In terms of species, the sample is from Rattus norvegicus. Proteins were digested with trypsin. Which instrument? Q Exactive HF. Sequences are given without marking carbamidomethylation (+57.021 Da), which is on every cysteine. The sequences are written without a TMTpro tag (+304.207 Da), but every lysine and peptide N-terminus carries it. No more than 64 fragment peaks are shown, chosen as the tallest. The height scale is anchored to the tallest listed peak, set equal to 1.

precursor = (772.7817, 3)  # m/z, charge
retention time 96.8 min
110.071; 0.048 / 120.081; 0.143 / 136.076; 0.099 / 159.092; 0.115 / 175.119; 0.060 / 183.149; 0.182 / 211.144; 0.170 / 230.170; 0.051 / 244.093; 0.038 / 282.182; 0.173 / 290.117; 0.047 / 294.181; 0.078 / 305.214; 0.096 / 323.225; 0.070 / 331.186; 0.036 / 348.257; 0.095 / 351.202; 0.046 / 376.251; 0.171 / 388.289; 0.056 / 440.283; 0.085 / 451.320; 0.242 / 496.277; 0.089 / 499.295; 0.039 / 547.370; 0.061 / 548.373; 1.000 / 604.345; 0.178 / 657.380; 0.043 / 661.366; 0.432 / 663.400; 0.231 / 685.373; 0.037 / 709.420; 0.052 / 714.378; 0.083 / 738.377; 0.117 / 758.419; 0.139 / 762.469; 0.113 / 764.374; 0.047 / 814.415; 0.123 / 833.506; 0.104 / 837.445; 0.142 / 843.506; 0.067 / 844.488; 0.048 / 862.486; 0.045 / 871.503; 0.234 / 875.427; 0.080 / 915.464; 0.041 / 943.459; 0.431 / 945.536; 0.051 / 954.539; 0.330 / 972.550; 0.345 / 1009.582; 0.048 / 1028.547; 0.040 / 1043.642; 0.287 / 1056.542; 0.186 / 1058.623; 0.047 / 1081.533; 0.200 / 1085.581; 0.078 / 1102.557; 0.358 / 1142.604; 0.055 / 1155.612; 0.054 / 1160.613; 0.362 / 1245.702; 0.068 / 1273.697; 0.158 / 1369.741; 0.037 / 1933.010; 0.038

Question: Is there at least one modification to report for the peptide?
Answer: No, none to report.

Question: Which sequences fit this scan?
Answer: APMGPLTMGLPLAVDPK
Estimated confidence: secure, 99%
Alternatives: none found

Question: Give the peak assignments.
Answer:
451.320  y1
548.373  y2
663.400  y3
762.469  y4
833.506  y5
1043.642  y7
376.251  b1
604.345  b3
661.366  b4
758.419  b5
871.503  b6
972.550  b7
1160.613  b9
1273.697  b10
954.539  b7-H2O
1085.581  b8-H2O
1142.604  b9-H2O
348.257  a1
843.506  a6
1245.702  a10
183.149  int(PL-CO)
211.144  int(PL)
282.182  int(PLA)
290.117  int(TMG)
496.277  int(PLAVD)
305.214  cleaved tag

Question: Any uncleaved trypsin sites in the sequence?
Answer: Missed cleavages: none.

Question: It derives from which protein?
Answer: Nuclear receptor co-repressor 2 (Ncor2, A0A0G2JU91), residues 1154 to 1170.

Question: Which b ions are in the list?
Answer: b1, b3, b4, b5, b6, b7, b9 and b10.